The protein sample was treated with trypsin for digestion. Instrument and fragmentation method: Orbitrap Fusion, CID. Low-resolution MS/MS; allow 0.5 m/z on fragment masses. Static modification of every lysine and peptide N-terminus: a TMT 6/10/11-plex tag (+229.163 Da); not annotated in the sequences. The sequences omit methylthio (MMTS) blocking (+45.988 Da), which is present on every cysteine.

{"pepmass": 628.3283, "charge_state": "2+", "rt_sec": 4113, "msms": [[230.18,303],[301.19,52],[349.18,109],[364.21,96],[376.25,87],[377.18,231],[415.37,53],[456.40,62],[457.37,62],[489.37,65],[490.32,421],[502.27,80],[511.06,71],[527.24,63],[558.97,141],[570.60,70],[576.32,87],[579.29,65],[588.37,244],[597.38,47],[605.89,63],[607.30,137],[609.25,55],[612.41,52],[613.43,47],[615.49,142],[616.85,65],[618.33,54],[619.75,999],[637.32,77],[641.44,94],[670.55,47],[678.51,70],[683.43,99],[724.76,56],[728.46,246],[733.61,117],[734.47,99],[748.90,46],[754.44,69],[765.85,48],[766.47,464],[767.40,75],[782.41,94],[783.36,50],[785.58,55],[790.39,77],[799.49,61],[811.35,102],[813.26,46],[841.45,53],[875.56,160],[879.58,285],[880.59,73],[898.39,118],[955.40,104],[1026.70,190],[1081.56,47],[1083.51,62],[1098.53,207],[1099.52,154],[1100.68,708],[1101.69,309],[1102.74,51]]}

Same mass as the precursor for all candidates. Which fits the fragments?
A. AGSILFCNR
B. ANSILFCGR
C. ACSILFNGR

Answer: B

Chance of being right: 0.98
Peak annotations:
641.44 y5
754.44 y6
841.45 y7
955.40 y8
301.19 b1
415.37 b2
502.27 b3
615.49 b4
728.46 b5
875.56 b6
1081.56 b8
364.21 y3-NH3
597.38 b4-H2O
619.75 precursor-H2O++